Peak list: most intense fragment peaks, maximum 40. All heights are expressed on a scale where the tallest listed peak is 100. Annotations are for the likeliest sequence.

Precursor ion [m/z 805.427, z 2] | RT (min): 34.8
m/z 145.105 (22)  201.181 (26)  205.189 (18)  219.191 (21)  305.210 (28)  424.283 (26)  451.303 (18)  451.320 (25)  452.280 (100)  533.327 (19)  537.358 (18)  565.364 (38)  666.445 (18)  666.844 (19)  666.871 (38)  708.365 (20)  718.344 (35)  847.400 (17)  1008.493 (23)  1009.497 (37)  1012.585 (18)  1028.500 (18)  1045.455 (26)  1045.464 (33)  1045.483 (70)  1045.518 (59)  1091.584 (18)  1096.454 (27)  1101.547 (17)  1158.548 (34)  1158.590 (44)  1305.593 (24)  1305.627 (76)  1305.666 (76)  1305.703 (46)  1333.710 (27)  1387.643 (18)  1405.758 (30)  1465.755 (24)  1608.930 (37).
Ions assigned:
718.344	y_6+
1045.483	y_9+ +PTE
1158.548	y_10+ +L
452.280	b_1+ +[iTRAQ8plex]-F
565.364	b_2+ +L
1405.758	b_9+
424.283	a_1+
305.210	cleaved tag
Peptide: [iTRAQ8plex]-FLPTELREDEG [90%]
Modified residues: an iTRAQ 8-plex tag on the N-terminus; Intensity explained: 28%; Bonds covered: 4 of 10; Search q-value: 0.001; Protein: Talin 2 (TLN2, A0ABI7ZL41); Protein positions: 2547-2557; Organism: Felis catus; Neutral mass: 1608.839 Da

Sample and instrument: The sample was prepared from Felis catus. Proteins were subjected to digestion with trypsin. The instrument in this experiment was TripleTOF 5600.